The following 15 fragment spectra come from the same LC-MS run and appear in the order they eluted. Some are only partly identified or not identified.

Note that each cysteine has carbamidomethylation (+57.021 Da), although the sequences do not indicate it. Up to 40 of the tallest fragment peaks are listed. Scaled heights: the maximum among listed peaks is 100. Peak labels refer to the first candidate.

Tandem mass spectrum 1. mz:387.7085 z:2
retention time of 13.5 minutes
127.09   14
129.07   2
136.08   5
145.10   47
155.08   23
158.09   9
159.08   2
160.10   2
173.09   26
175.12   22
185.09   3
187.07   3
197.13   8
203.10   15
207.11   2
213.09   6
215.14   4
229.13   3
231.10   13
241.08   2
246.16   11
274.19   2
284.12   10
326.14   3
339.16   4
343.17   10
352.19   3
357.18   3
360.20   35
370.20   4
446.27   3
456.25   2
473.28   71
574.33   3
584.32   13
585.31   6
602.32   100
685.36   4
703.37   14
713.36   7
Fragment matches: a2 (145.10) | b2-H2O (155.08) | y1-NH3 (158.09) | b2 (173.09) | y1 (175.12) | internal TE-CO (203.10) | internal TE-H2O (213.09) | y2-NH3 (229.13) | internal TE (231.10) | y2 (246.16) | b3-H2O (284.12) | internal EIN-H2O (339.16) | y3-NH3 (343.17) | y6^2+ (352.19) | internal EIN (357.18) | y3 (360.20) | y4-NH3 (456.25) | y4 (473.28) | y5-H2O (584.32) | y5 (602.32) | y6-H2O (685.36) | y6 (703.37)
Shortlist:
  ATEINAR (prob. 0.99)
Measured neutral mass: 773.402 Da | Stretches of unproven order: none

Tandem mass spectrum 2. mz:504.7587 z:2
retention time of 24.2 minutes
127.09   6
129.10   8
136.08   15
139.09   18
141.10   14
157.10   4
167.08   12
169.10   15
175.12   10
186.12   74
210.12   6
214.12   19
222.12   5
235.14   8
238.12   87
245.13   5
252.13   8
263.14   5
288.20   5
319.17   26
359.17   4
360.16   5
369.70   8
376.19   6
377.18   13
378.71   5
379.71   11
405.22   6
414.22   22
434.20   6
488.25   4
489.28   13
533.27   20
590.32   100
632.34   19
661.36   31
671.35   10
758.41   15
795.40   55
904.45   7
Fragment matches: immonium Y (136.08) | y1 (175.12) | a2 (186.12) | b2 (214.12) | y2-NH3 (245.13) | y3 (319.17) | b3-NH3 (360.16) | b3 (377.18) | y4 (434.20) | y5 (533.27) | y6 (632.34) | y7 (795.40)
Shortlist:
  NVYVVDGSR (prob. 0.99)
Measured neutral mass: 1007.503 Da | Stretches of unproven order: N1-V2, G7-S8

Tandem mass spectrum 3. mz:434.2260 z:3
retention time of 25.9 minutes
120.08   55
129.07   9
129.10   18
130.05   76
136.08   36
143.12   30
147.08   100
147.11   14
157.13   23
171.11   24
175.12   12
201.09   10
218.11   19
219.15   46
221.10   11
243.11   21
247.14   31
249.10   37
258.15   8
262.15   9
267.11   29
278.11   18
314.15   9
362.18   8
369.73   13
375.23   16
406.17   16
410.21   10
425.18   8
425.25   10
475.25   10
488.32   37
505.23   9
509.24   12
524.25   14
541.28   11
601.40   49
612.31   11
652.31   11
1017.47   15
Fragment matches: y1-H2O (129.10) | immonium Y (136.08) | a2 (143.12) | y1 (147.11) | b2 (171.11) | y4 (475.25) | y9^2+ (509.24) | y5 (612.31) | y9 (1017.47)
Shortlist:
  VAIGANYHVNDK (prob. 0.45)
  VALGANYHVNDK (prob. 0.45)
Leucine and isoleucine cannot be told apart here.
Measured neutral mass: 1299.656 Da

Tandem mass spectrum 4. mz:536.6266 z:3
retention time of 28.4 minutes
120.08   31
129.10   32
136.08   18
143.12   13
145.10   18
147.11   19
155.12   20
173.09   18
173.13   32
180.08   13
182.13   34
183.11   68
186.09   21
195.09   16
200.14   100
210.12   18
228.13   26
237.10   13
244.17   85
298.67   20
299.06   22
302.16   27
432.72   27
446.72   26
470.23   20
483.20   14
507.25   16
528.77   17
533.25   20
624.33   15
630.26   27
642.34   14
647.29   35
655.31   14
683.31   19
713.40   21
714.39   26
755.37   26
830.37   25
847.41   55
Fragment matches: y1-H2O (129.10) | y1 (147.11) | b2 (195.09) | y2 (244.17) | b5-H2O (507.25) | b6 (624.33) | y7 (713.40)
Shortlist:
  HGAKMVTAVANANVPK (prob. 0.90)
Measured neutral mass: 1606.858 Da | Stretches of unproven order: H1-G2, A3-V6, T7-V9, A10-V14

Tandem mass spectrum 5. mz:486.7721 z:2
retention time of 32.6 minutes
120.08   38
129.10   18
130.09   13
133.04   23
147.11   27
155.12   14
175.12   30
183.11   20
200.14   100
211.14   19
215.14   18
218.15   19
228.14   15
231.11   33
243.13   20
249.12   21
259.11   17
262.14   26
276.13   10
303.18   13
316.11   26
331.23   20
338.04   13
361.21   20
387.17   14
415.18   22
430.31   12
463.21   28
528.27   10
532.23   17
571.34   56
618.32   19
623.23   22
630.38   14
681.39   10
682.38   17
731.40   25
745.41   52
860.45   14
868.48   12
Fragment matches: y1-H2O (129.10) | y1-NH3 (130.09) | y1 (147.11) | a2 (200.14) | y2 (218.15) | b2 (228.14) | internal DAE (316.11) | y3 (331.23) | internal DAEV (415.18) | y4 (430.31) | y6 (630.38) | y7 (745.41)
Shortlist:
  NLDAEVLAK (prob. 0.99)
Measured neutral mass: 971.530 Da | Stretches of unproven order: N1-L2, A4-E5

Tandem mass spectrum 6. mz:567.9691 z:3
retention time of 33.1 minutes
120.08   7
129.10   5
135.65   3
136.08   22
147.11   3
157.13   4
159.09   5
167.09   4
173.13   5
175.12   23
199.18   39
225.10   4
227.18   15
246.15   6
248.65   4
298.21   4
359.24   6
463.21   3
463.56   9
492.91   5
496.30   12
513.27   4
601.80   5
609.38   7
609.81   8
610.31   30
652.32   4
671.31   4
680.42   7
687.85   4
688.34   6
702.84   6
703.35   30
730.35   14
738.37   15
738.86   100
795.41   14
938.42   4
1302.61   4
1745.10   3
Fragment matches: immonium W (159.09) | y1 (175.12) | a2 (199.18) | b2 (227.18) | y4^2+ (248.65) | b3 (298.21) | y4 (496.30) | y10^2+ (609.81) | y11^2+ (702.84) | y12^2+ (738.37)
Shortlist:
  LIAWGHNREEALHR (prob. 0.90)
Measured neutral mass: 1700.885 Da | Stretches of unproven order: G5-E10, A11-H13

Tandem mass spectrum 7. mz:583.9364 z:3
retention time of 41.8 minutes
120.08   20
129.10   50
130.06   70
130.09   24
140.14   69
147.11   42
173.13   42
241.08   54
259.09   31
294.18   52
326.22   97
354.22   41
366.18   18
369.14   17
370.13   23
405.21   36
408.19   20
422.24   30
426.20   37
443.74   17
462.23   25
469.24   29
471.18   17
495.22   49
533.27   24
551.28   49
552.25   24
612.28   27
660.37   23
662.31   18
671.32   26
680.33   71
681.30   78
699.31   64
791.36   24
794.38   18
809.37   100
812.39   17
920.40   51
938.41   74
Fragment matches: immonium F (120.08) | y1-H2O (129.10) | y1-NH3 (130.09) | y1 (147.11) | internal EE-H2O (241.08) | internal EE (259.09) | y2 (294.18) | y3-NH3 (405.21) | b4-H2O (408.19) | y3 (422.24) | b4 (426.20) | y4-H2O (533.27) | y4 (551.28) | b5 (612.28) | y5-H2O (662.31) | a6 (671.32) | y5 (680.33) | b6-H2O (681.30) | b6 (699.31) | y6-H2O (791.36) | b7-H2O (794.38) | y6 (809.37) | b7 (812.39) | y7-H2O (920.40) | y7 (938.41)
Shortlist:
  [Gln->pyro-Glu]-QGKEWSLEEEEQFK (prob. 0.99)
Measured neutral mass: 1748.787 Da | Stretches of unproven order: Q1-E4

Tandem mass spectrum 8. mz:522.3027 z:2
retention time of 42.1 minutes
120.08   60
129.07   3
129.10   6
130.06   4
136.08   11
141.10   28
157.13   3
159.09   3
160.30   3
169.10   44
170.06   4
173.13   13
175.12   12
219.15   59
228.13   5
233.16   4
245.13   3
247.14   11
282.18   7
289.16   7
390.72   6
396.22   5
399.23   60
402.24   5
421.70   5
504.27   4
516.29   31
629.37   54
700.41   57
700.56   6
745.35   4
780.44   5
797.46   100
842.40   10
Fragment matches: immonium F (120.08) | internal PA-CO (141.10) | internal PA (169.10) | y1 (175.12) | a2 (219.15) | internal IN (228.13) | internal FP (245.13) | b2 (247.14) | internal PAI (282.18) | y2 (289.16) | y7-NH3^2+ (390.72) | internal PAIN (396.22) | y7^2+ (399.23) | y3 (402.24) | y4 (516.29) | y5 (629.37) | y6 (700.41) | y7-NH3 (780.44) | y7 (797.46)
Shortlist:
  VFPAININR (prob. 0.99)
Measured neutral mass: 1042.591 Da | Stretches of unproven order: V1-F2

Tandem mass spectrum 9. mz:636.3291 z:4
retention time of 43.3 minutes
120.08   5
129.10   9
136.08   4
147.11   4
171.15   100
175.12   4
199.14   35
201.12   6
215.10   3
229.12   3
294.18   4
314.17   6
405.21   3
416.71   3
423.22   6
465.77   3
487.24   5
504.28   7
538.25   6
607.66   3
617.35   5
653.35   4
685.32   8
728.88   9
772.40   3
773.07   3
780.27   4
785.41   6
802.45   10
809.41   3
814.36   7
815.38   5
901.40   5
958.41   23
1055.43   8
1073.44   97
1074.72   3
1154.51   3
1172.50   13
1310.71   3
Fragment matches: immonium F (120.08) | immonium Y (136.08) | y1 (175.12) | a2 (201.12) | b2 (229.12) | y8^2+ (465.77) | b8^2+ (487.24) | y4 (504.28) | y5 (617.35) | y12^2+ (728.88) | y13^2+ (785.41) | y7 (802.45)
Shortlist:
  VENKDHHLIFYTDKGQLSIER (prob. 0.90)
Measured neutral mass: 2541.287 Da | Stretches of unproven order: V1-E2, N3-L8, F10-D13, G15-Q16, S18-E20
Probably mixed in: VVDGSEFDEFK, charge 2, m/z 636.29; its peaks: y1 (147.11) | b2 (199.14) | y2 (294.18) | b3 (314.17) | y3 (423.22) | y4 (538.25) | y5 (685.32) | y6 (814.36) | y7 (901.40) | y8 (958.41) | y9 (1073.44)

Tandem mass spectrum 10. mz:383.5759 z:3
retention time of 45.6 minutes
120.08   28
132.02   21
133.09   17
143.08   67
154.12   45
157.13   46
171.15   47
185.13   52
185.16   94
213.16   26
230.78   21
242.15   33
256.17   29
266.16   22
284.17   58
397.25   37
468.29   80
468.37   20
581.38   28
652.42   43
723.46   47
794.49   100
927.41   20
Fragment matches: b2 (143.08) | internal IA-CO (157.13) | internal IA (185.13) | internal VI-CO (185.16) | internal VI (213.16) | b3 (242.15) | internal IAA (256.17) | y2-H2O (266.16) | y2 (284.17) | y3 (397.25) | y4 (468.29) | y5 (581.38) | y6 (652.42) | y7 (723.46) | y8 (794.49)
Shortlist:
  AAVIAAAIALHK (prob. 0.99)
Measured neutral mass: 1147.706 Da | Stretches of unproven order: H11-K12

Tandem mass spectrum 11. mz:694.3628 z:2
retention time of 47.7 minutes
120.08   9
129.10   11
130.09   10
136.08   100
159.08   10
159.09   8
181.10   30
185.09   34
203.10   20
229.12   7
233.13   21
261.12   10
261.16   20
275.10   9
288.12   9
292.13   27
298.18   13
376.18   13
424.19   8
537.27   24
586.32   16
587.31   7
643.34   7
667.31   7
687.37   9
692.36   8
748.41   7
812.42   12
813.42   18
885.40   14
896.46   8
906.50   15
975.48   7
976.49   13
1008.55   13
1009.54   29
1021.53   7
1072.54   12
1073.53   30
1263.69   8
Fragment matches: y1-H2O (129.10) | y1-NH3 (130.09) | immonium Y (136.08) | b2-H2O (185.09) | b2 (203.10) | b3-H2O (298.18) | internal PYY (424.19) | internal IPYY (537.27) | y6 (812.42) | y7 (975.48) | y8 (1072.54)
Shortlist:
  TTIPYYLEM[Oxidation]IK (prob. 0.90)
Measured neutral mass: 1386.711 Da | Stretches of unproven order: Y6-K11

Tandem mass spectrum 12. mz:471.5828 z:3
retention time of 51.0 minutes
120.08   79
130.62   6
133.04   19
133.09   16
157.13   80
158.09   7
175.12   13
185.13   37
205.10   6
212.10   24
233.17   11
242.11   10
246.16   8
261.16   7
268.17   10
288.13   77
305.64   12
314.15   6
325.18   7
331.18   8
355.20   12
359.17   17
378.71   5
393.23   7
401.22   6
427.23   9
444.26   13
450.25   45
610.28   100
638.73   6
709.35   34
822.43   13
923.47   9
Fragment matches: immonium F (120.08) | immonium C(cam) (133.04) | a2 (157.13) | y1-NH3 (158.09) | y1 (175.12) | b2 (185.13) | internal FG (205.10) | internal LF-CO (233.17) | y2 (246.16) | internal LF (261.16) | y5^2+ (305.64) | y3 (393.23) | y4 (450.25) | y5 (610.28) | y6 (709.35) | y7 (822.43) | y8 (923.47)
Shortlist:
  ALFGTTLVCGFAR (prob. 0.99)
Measured neutral mass: 1411.727 Da | Stretches of unproven order: A1-L2, F3-T5

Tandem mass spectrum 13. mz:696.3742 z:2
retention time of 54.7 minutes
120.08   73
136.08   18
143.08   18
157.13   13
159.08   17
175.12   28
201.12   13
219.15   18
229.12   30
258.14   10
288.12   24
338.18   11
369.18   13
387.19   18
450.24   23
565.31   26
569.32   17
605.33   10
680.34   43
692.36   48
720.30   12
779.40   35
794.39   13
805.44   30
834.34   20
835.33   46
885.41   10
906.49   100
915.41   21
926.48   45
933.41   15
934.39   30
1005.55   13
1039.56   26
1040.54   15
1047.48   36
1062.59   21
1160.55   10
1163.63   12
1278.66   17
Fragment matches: y1 (175.12) | a2 (201.12) | b2 (229.12) | internal TGV (258.14) | b4-H2O (369.18) | b4 (387.19) | y5 (605.33) | y6 (692.36) | y7 (805.44) | y8 (906.49) | y9 (1005.55) | y10 (1062.59) | y11 (1163.63) | y12 (1278.66)
Shortlist:
  IDTGVTLSSEITR (prob. 0.99)
Measured neutral mass: 1390.734 Da | Stretches of unproven order: S9-T12

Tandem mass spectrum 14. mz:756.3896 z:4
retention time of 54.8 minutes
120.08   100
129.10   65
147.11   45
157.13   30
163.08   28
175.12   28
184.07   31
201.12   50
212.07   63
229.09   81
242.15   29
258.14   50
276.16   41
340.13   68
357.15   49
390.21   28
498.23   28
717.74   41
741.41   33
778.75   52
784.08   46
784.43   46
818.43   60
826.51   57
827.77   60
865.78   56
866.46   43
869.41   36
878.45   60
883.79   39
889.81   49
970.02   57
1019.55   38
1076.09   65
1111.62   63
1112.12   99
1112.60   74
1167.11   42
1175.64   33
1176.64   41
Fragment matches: y1-H2O (129.10) | y1 (147.11) | internal VT (201.12) | b2-NH3 (212.07) | b2 (229.09) | internal QI (242.15) | y2-H2O (258.14) | y2 (276.16) | b3-NH3 (340.13) | b3 (357.15) | y20^3+ (741.41) | y21^3+ (784.08) | y8 (818.43) | y22^3+ (827.77) | y23^3+ (865.78) | y17^2+ (970.02) | y18^2+ (1019.55) | y19^2+ (1076.09) | y20^2+ (1111.62) | y20^2+ isotope (1112.12) | y21-NH3^2+ (1167.11) | y21^2+ (1175.64)
Shortlist:
  NNQANMQALVTDLREKIHQISLGGDEK (prob. 0.90)
Measured neutral mass: 3021.529 Da | Stretches of unproven order: T11-Q19, I20-D25

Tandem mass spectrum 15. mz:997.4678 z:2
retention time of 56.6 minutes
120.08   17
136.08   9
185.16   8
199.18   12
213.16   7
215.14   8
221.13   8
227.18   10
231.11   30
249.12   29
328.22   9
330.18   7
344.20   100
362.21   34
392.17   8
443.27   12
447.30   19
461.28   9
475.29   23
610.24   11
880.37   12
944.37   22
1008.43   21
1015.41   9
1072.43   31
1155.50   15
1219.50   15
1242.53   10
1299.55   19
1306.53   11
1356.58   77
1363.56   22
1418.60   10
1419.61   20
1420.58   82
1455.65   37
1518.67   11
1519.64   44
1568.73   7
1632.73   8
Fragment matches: immonium F (120.08) | immonium Y (136.08) | internal IV-CO (185.16) | internal II-CO (199.18) | internal IV (213.16) | internal TI (215.14) | a2 (221.13) | internal II (227.18) | b2-H2O (231.11) | b2 (249.12) | internal TII (328.22) | b3-H2O (344.20) | b3 (362.21) | y3 (392.17) | a4 (447.30) | b4 (475.29) | y5 (610.24) | y8-CH4SO (880.37) | y8 (944.37) | y10-CH4SO (1008.43) | y9 (1015.41) | y10 (1072.43) | y11-CH4SO (1155.50) | y11 (1219.50) | y12-CH4SO (1242.53) | y13-CH4SO (1299.55) | y12 (1306.53) | y14-CH4SO (1356.58) | y13 (1363.56) | y14 (1420.58) | y15-CH4SO (1455.65) | y15 (1519.64) | y16-CH4SO (1568.73) | y16 (1632.73)
Shortlist:
  FTIIVGGSFGAGNYAM[Oxidation]CGR (prob. 0.99)
Measured neutral mass: 1992.921 Da | Stretches of unproven order: F1-T2, G12-Y14, A15-M16, C17-R19

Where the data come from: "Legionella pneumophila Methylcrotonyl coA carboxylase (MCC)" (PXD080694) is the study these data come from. Species in the dataset: Legionella pneumophila subsp. pneumophila and Legionella pneumophila subsp. pneumophila str. Philadelphia 1. Sample details: strain: Philadelphia 1 (ATCC 33152); extract: StrepXT affinity purification, SDS-PAGE gel band. The digestion used trypsin. Acquisition instrument: Orbitrap Exploris 240.